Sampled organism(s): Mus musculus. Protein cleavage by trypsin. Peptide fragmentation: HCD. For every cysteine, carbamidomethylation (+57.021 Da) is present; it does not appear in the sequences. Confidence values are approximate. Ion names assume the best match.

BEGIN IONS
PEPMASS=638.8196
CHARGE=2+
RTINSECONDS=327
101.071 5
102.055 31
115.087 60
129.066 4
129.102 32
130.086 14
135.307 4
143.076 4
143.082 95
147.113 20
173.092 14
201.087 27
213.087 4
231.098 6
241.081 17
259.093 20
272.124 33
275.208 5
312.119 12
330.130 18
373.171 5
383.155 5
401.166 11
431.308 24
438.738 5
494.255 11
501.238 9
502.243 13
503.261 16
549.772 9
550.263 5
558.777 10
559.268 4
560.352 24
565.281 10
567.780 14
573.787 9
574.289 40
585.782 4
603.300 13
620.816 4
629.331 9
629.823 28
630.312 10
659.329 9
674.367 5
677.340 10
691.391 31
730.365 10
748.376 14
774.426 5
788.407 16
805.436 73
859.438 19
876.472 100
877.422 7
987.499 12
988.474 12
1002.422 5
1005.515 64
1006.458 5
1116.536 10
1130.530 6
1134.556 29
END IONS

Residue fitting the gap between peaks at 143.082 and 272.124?
It works out to 129.042, which fits glutamate (E) (residue mass 129.043).

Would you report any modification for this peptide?
No, none.

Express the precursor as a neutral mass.
1275.625 Da, obtained as 2 × (m/z − 1.00728).

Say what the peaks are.
147.113,y1 +K
275.208,y2 +K
431.308,y3 +R
560.352,y4 +E
691.391,y5 +M
805.436,y6 +N
876.472,y7 +A
438.738,y7²⁺
1005.515,y8 +E
503.261,y8²⁺
1134.556,y9 +E
567.780,y9²⁺
603.300,y10²⁺ +A
143.082,b2 +AA
272.124,b3 +E
401.166,b4 +E
1002.422,b9
1130.530,b10 +K
129.102,y1-H2O
130.086,y1-NH3
674.367,y5-NH3
788.407,y6-NH3
859.438,y7-NH3
987.499,y8-H2O
494.255,y8-H2O²⁺
1116.536,y9-H2O
558.777,y9-H2O²⁺
559.268,y9-NH3²⁺
383.155,b4-H2O
115.087,a2
373.171,a4
630.312,parent-NH3²⁺
173.092,internal AE-CO
201.087,internal AE
231.098,internal EE-CO
241.081,internal EE-H2O
259.093,internal EE
312.119,internal AEE-H2O
330.130,internal AEE
102.055,imm. E

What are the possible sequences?
AAEEANMERKK
Est. probability: 0.99